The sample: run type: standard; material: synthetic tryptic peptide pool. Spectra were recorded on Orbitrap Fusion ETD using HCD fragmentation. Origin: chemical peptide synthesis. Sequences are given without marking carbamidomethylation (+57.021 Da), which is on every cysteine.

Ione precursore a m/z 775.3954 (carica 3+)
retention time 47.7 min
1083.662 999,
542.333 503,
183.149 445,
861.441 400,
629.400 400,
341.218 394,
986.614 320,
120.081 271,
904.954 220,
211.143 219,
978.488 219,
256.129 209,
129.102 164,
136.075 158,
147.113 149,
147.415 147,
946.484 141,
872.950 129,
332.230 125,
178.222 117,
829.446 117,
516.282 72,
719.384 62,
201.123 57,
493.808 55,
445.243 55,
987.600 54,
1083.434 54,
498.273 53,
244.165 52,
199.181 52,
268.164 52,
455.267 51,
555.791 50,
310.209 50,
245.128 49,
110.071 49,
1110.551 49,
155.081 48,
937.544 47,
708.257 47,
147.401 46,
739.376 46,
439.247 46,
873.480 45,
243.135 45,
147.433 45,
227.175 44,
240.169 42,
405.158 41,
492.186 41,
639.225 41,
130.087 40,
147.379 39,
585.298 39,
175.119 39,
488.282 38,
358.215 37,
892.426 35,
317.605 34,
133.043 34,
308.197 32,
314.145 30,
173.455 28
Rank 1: GPTIFSPFCSM(+15.99)PPLFPTVGKK
How sure: very likely
PTMs: oxidation on M11; Share of listed intensity explained: 75%; Precursor neutral mass: 2323.164 Da; Order not fixed by the main ion series: G1-P2, P7-F8, C9-M11, P13-F15, P16-V18, G19-K20
Matched peaks:
* 1083.662 = y(10)
* 542.333 = y(10) 2+
* 183.149 = internal PL-CO
* 861.441 = y(15) 2+
* 629.400 = y(6)
* 986.614 = y(9)
* 120.081 = imm F
* 904.954 = y(16) 2+
* 211.143 = internal PL
* 978.488 = y(17) 2+
* 256.129 = b(3)
* 129.102 = y(1)-H2O
* 147.113 = y(1)
* 946.484 = y(17)-CH4SO 2+
* 872.950 = y(16)-CH4SO 2+
* 332.230 = y(3)
* 829.446 = y(15)-CH4SO 2+
* 516.282 = b(5)
* 201.123 = internal TV
* 493.808 = y(9) 2+
* 445.243 = internal IFSP
* 498.273 = b(5)-H2O
* 455.267 = internal PPLF
* 245.128 = internal PF
* 155.081 = b(2)
* 739.376 = y(13) 2+
* 405.158 = internal PFC
* 492.186 = internal SPFC
* 639.225 = internal PFCSM(+15.99)
* 130.087 = y(1)-NH3
* 585.298 = b(6)-H2O
* 488.282 = a(5)
* 358.215 = internal PLF
* 133.043 = imm C(cam)
* 308.197 = internal PPL